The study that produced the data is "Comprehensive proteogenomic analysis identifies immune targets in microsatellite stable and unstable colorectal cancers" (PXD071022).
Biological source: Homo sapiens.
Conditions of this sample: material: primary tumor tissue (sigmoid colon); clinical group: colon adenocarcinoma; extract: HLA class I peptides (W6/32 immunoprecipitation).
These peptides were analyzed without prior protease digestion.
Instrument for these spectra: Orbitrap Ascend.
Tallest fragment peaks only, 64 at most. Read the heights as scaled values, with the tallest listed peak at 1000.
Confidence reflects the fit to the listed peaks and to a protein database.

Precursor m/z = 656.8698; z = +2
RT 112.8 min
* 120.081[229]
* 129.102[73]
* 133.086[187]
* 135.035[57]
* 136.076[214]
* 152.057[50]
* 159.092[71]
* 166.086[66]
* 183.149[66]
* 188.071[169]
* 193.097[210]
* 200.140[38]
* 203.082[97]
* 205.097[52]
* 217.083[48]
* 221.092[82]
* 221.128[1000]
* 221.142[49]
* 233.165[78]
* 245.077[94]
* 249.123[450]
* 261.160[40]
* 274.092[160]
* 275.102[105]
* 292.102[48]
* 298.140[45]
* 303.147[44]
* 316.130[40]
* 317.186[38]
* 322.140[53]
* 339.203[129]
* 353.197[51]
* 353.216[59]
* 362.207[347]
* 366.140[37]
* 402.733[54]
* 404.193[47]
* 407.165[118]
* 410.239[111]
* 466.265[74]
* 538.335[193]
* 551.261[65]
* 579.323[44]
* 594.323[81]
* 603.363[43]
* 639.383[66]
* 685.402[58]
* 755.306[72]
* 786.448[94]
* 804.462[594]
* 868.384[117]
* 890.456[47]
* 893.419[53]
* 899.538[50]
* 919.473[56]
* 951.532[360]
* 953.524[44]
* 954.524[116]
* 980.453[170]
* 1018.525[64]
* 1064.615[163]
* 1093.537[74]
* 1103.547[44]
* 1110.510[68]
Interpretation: TFLFPIQAKTF (99%)
Modifications: none
Chemical formula: C66H97N13O15
Mass error: +1.8 ppm
Bonds covered: 6 of 10
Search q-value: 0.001
From protein: Nucleolar RNA helicase 2 (DDX21, Q9NR30)
Protein positions: 207-217
Order taken from the database: T1-F2, P5-I6, A8-T10
Identified fragments: immonium F at 120.081; y1 at 166.086; int(AK) at 200.140; a2 at 221.128; int(FL-CO) at 233.165; b2 at 249.123; int(FL) at 261.160; int(PIQ) at 339.203; b3 at 362.207; y7^2 at 402.733; int(PIQA) at 410.239; y4 at 466.265; int(PIQAK) at 538.335; y5 at 594.323; int(PIQAKT) at 639.383; y7-H2O at 786.448; y7 at 804.462; y8 at 951.532; y9 at 1064.615